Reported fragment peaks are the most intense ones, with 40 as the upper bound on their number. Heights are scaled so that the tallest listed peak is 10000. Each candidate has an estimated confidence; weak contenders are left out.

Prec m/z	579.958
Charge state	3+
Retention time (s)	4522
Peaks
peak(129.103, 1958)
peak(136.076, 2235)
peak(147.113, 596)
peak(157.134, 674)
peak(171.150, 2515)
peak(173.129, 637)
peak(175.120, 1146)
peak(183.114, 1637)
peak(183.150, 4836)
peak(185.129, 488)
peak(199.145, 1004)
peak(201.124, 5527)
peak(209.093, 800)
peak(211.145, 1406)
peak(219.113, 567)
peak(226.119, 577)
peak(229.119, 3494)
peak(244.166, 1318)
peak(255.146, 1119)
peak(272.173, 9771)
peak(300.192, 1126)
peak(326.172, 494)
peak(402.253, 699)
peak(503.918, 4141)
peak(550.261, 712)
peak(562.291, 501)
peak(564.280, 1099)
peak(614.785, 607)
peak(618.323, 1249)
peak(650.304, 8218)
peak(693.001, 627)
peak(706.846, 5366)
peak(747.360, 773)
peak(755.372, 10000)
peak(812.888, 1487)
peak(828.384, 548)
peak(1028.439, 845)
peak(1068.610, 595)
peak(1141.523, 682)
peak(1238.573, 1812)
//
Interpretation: IDPLAERDTYYEPR (firm, 99%)
Modifications: none
Molecular formula: C77H116N20O26
Matched intensity: 76%
Cleavages seen: 10 of 13
Neutral mass: 1736.852 Da
Annotation: 755.372 (y12 2+) | 272.173 (y2) | 650.304 (y10 2+) | 201.124 (a2) | 706.846 (y11 2+) | 183.150 (internal PL-CO) | 503.918 (y12 3+) | 229.119 (b2) | 136.076 (immonium Y) | 812.888 (y13 2+) | 211.145 (internal PL) | 175.120 (y1) | 255.146 (y2-NH3) | 564.280 (y4) | 550.261 (y8 2+) | 157.134 (internal LA-CO) | 614.785 (y9 2+) | 828.384 (y6) | 326.172 (b3) | 185.129 (internal LA)

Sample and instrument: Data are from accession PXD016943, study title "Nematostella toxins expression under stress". Sample species: Nematostella vectensis. Three female polyps per tube frozen in liquid nitrogen, lysed in 8 M urea/400 mM ammonium bicarbonate, centrifuged, BCA assay; 10 µg protein analysed by LC-MS/MS on Q Exactive Plus, label-free quantification, technical triplicates. The sample: material: whole polyps (3 females pooled); strain: North Carolina population; treatment: control (20 °C, normal conditions). Proteins were proteolysed with trypsin. The fragmentation method was HCD.